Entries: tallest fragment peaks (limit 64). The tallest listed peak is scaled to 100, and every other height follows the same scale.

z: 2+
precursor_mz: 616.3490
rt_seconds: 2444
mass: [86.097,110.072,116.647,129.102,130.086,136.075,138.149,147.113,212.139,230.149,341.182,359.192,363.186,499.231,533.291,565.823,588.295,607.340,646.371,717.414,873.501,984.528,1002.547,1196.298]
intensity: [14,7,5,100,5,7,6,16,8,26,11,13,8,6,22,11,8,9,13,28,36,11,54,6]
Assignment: TKEGVAIGLSEK
P(correct): 0.99
Close rivals: none in contention
Elemental formula: C53H94N14O19
Error: +1.2 ppm
Explained intensity: 89%
Cleavages seen: 8 of 11
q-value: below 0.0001
Organism: Bacillus atrophaeus
Fragment annotation: y1-H2O = 129.102 | y10 = 1002.547 | y9 = 873.501 | y7 = 717.414 | b2 = 230.149 | y5 = 533.291 | y1 = 147.113 | imm(L/I) = 86.097 | b3 = 359.192 | y6 = 646.371 | b3-H2O = 341.182 | y10-H2O = 984.528 | y11 2+ = 565.823 | parent-H2O 2+ = 607.340 | y3 = 363.186 | b2-H2O = 212.139 | y1-NH3 = 130.086

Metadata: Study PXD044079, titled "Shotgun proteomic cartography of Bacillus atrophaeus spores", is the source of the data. The sample originates from Bacillus atrophaeus ATCC 9372. Conditions of this sample: strain: ATCC 9372; material: spores; extract: SDS-PAGE single band, trypsin digest. Peptides were generated by digestion with trypsin. Measurements were performed with Q Exactive HF as the instrument.